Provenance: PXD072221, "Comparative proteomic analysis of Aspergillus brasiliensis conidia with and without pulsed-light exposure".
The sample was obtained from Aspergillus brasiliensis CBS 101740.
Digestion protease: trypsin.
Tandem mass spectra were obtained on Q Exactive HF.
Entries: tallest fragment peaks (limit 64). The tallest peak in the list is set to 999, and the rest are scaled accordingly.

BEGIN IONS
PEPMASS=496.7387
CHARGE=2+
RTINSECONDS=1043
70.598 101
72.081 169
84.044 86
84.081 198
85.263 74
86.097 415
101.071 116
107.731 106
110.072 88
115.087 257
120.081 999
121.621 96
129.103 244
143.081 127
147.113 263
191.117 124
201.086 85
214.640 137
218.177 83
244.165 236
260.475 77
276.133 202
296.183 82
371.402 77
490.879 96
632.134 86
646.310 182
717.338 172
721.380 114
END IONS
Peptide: AGFAGEDTPK
Estimated confidence: high
PTMs: none
Elemental formula: C43H65N11O16
Theoretical neutral mass: 991.4611 Da
Matched intensity: 53%
Bonds covered: 4 of 9
Source protein: Actin-related protein 4 (ASPBRDRAFT_116277, A0A1L9UUU3)
Residues: 31-40
Measured neutral mass: 991.463 Da
Order not shown by the fragments: A1-F3, G5-T8
Assignments:
y1: 147.11
y2: 244.17
y6: 646.31
y7: 717.34
b3: 276.13
y1-H2O: 129.10
a2: 101.07
immonium E-H2O: 84.04
immonium K-NH3: 84.08
immonium F: 120.08